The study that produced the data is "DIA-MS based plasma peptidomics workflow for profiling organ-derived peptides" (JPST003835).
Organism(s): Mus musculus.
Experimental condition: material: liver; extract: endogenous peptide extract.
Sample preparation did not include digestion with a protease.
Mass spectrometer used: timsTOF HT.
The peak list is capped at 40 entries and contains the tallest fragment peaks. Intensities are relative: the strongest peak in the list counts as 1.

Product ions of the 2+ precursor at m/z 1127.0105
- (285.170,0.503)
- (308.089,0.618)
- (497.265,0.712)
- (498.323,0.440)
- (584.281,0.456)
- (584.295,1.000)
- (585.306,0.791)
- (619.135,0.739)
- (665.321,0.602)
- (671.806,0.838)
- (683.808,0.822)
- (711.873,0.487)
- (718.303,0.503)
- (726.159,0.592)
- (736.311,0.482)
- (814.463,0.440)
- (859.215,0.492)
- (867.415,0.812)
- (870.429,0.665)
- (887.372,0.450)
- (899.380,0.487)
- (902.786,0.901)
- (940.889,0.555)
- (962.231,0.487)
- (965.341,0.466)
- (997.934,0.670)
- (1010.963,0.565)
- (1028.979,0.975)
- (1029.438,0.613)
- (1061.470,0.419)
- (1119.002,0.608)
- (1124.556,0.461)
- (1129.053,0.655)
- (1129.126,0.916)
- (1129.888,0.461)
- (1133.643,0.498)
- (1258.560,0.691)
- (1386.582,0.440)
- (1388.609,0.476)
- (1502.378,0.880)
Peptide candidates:
- RQVLEEEDEEEPEGPPEEL	0.60
Interpreted peaks:
mz,ion
584.295,y5
867.415,y8
285.170,b2
1061.470,b18^2+